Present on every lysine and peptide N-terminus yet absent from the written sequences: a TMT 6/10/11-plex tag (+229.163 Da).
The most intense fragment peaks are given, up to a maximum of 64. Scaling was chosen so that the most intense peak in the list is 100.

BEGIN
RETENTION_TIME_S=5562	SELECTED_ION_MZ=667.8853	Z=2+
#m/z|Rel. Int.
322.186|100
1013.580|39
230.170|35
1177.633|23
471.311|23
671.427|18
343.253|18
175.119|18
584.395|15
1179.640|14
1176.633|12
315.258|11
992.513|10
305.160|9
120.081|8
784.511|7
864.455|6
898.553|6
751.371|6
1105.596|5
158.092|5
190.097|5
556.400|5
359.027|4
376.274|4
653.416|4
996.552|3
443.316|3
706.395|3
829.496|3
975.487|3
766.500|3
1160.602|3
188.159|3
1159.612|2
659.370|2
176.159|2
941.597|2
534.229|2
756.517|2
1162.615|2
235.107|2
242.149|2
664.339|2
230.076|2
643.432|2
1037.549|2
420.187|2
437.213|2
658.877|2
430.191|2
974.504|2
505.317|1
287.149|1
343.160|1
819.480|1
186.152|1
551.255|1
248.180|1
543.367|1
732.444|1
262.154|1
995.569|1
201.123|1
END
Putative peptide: LQLSLNDFR (near certain)
Modified residues: only the fixed ones
Molecular formula: C57[13C]4H100N15[15N]O17
Calculated mass: 1333.7557 Da
Precursor error: +0.3 ppm
Source protein: Pescadillo homolog (CG4364, Q9VL96)
Protein positions: 25-33
Species: Drosophila melanogaster
Residues the ladder does not order: none
Matched peaks:
120.081  imm F
158.092  y(1)-NH3
175.119  y(1)
201.123  int. LS
230.076  int. ND
230.170  tag ion
242.149  int. QL
305.160  y(2)-NH3
315.258  a(1)
322.186  y(2)
343.160  int. LND
343.253  b(1)
420.187  y(3)-NH3
430.191  int. SLND
437.213  y(3)
443.316  a(2)
471.311  b(2)
534.229  y(4)-NH3
551.255  y(4)
556.400  a(3)
584.395  b(3)
643.432  a(4)
653.416  b(4)-H2O
658.877  precursor-H2O(2+)
659.370  precursor-NH3(2+)
664.339  y(5)
671.427  b(4)
751.371  y(6)
756.517  a(5)
766.500  b(5)-H2O
784.511  b(5)
864.455  y(7)
898.553  b(6)
974.504  y(8)-H2O
975.487  y(8)-NH3
992.513  y(8)
995.569  b(7)-H2O
996.552  b(7)-NH3
1013.580  b(7)

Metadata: The material is from Drosophila melanogaster. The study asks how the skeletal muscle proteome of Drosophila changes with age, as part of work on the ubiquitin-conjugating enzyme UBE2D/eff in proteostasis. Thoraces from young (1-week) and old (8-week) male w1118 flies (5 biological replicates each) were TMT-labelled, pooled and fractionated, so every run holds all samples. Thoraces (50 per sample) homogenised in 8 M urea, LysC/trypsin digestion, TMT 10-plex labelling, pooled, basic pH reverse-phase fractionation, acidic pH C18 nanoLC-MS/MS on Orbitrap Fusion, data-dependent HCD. Sample details: run type: fraction series; strain: w1118; material: thorax (skeletal muscle), male; mixed conditions: age 1 week and 8 weeks; fraction: 5. Protease for the digest: trypsin. Recorded with HCD fragmentation (instrument: Orbitrap Fusion).